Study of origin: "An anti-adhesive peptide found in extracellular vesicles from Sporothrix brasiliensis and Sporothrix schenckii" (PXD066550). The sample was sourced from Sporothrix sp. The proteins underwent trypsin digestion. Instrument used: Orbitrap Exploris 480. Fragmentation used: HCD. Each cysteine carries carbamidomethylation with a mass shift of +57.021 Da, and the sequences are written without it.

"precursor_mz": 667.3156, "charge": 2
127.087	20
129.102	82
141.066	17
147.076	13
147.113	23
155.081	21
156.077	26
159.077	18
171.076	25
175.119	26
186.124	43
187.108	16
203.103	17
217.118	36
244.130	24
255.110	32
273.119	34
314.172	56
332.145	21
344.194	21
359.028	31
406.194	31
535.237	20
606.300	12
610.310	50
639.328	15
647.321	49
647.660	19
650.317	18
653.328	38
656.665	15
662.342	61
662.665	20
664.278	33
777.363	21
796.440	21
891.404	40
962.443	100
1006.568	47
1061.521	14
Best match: GTNVANIEESGDK
Assignment confidence: very strong, 99%
Runners-up: none in contention
Monoisotopic mass: 1332.6157 Da
Bonds covered: 9 of 12
Neutral mass: 1332.617 Da
Order not fixed by the main ion series: G1-T2, S10-D12
Fragment annotation:
127.087	20 ?
129.102	82 y(1)-H2O
141.066	17 b(2)-H2O
147.076	13 ?
147.113	23 y(1)
155.081	21 ?
156.077	26 ?
159.077	18 b(2)
171.076	25 ?
175.119	26 ?
186.124	43 ?
187.108	16 ?
203.103	17 ?
217.118	36 ?
244.130	24 y(2)-H2O
255.110	32 b(3)-H2O
273.119	34 b(3)
314.172	56 ?
332.145	21 ?
344.194	21 ?
359.028	31 ?
406.194	31 y(4)
535.237	20 y(5)
606.300	12 ?
610.310	50 ?
639.328	15 ?
647.321	49 ?
647.660	19 ?
650.317	18 ?
653.328	38 b(7)-NH3
656.665	15 ?
662.342	61 ?
662.665	20 ?
664.278	33 y(6)
777.363	21 y(7)
796.440	21 ?
891.404	40 y(8)
962.443	100 y(9)
1006.568	47 ?
1061.521	14 y(10)